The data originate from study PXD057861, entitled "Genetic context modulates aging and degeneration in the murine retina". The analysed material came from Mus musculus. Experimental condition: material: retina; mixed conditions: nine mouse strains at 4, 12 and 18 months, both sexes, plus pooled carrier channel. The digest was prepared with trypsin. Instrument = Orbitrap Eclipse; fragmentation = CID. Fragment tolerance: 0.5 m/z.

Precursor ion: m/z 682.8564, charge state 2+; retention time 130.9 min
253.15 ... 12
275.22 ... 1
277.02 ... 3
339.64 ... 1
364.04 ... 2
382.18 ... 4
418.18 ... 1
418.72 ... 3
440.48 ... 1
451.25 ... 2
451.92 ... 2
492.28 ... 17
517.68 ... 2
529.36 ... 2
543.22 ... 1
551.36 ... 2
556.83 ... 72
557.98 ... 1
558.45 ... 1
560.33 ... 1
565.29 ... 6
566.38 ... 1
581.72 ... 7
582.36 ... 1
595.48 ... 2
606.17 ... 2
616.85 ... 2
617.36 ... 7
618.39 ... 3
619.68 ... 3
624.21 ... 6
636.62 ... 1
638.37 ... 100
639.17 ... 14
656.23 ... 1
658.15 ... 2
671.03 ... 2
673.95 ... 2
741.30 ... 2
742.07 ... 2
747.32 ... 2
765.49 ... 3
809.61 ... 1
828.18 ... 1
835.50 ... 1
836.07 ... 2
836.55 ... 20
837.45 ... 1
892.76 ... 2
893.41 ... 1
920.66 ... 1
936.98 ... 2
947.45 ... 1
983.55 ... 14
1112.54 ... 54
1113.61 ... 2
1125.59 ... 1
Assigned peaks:
253.15 → y(2)
382.18 → y(3)
529.36 → y(4)
747.32 → y(6)
618.39 → b(3)
765.49 → b(4)
836.55 → b(5)
983.55 → b(6)
1112.54 → b(7)
837.45 → b(5) isotope
1113.61 → b(7) isotope
Rank 1: [+304.2071]-IAEFAFEYA
Est. probability: 99%
Mods: a TMTpro tag on the N-terminus
Chemical formula: C60[13C]7H94N10[15N]2O18
Calculated mass: 1363.6985 Da
Bond coverage: 5 of 8
Protein match: Isocitrate dehydrogenase [NAD] subunit alpha, mitochondrial (Idh3a, Q9D6R2)
Stretches of unproven order: I1-E3, Y8-A9